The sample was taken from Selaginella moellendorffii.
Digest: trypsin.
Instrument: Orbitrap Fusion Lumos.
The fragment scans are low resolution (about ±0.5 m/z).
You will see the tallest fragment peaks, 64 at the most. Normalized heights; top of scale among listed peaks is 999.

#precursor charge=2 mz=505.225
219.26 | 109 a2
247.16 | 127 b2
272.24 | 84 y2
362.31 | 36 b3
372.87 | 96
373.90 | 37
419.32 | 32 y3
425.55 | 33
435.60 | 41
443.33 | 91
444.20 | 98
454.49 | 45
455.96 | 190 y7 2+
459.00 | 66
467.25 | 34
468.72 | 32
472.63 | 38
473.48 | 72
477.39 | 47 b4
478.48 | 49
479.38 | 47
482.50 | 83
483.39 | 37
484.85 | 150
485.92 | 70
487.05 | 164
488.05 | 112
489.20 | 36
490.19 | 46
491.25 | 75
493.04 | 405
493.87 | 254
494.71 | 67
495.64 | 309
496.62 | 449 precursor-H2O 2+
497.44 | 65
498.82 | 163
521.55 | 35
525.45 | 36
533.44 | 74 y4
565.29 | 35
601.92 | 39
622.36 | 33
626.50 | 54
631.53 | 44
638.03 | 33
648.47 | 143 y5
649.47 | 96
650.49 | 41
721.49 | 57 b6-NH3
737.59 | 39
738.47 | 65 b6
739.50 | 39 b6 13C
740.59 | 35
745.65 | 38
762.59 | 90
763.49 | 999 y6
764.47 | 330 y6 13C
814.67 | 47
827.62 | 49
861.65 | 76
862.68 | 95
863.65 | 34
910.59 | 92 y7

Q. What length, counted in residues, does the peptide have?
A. Length: 8 residues.

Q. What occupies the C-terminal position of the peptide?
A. R = arginine.

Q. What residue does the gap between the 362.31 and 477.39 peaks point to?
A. Measured gap 115.08 versus residue mass 115.03: a match to aspartate (D).

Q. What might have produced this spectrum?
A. {"VFDDNM(+15.99)PR": "99%"}